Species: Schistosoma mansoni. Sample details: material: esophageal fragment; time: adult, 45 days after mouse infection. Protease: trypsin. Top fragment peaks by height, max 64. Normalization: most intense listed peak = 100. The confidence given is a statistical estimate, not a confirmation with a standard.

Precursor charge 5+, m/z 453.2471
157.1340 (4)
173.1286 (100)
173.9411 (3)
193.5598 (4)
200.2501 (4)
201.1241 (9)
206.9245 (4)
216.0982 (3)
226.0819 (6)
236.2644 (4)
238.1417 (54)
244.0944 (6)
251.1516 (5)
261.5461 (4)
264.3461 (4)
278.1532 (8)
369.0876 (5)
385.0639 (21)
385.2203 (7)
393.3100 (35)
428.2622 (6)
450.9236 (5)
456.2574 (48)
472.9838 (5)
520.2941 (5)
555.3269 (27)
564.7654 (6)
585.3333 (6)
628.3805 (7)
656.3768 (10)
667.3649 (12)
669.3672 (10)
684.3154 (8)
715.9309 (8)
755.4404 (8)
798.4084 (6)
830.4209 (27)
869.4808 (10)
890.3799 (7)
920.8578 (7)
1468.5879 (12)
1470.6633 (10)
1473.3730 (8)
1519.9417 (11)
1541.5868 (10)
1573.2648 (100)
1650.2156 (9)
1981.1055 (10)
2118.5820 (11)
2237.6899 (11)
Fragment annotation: 278.1532 [y2 +MK], 520.2941 [y4 +NK], 667.3649 [y5 +F], 830.4209 [y6 +Y], 201.1241 [b2 +SI], 585.3333 [b5 +LRD], 656.3768 [b6 +A], 755.4404 [b7 +V], 869.4808 [b8 +N], 173.1286 [a2], 628.3805 [a6], 385.2203 [int. LRD], 456.2574 [int. LRDA]
Possible sequences: {"SILRDAVNELALHYFNKMK": 0.99}
Calculated mass: 2261.1991 Da
Cleavages seen: 9 of 18
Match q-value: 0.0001
Stretches of unproven order: S1-I2, L3-D5, E9-H13, N16-K17, M18-K19